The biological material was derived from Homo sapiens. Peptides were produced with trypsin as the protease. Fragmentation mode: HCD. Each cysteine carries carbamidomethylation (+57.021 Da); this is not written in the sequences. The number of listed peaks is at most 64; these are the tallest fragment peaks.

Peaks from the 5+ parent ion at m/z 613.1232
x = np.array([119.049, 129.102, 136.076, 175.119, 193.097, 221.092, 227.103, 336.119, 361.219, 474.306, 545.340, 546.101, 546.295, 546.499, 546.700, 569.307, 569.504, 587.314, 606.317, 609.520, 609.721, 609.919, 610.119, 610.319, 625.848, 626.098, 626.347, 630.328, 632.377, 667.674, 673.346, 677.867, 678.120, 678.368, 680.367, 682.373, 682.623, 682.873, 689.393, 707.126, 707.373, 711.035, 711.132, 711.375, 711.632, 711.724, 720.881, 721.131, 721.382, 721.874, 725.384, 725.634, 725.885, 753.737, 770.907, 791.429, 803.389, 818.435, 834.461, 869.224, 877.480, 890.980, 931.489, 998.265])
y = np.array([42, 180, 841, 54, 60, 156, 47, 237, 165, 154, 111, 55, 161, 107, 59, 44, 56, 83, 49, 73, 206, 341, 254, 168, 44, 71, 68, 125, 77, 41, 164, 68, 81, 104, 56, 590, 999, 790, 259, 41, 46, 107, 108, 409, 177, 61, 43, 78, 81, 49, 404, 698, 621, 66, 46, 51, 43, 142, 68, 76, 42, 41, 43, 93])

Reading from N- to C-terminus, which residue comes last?
Arginine, R.

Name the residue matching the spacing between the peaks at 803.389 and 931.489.
Between the peaks lies a gap of 128.100, matching lysine (K), for which the residue mass is 128.095.

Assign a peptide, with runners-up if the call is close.
1. YGDPEKLKLEESLREQAEKEGSALSVR | 99%

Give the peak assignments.
136.076 Y immonium; 175.119 y1; 193.097 a2; 221.092 b2; 336.119 b3; 361.219 y3; 474.306 y4; 545.340 y5; 546.101 y24^5+; 587.314 b10^2+; 609.520 precursor-18^5+; 609.721 precursor-17^5+; 609.919 precursor-17^5+ isotope; 610.119 precursor-17^5+ 2nd isotope; 610.319 precursor-17^5+ 3rd isotope; 630.328 y17^3+; 632.377 y6; 673.346 y18^3+; 689.393 y7; 711.035 y19^3+; 753.737 y20^3+; 791.429 y21^3+; 803.389 b7; 818.435 y8; 931.489 b8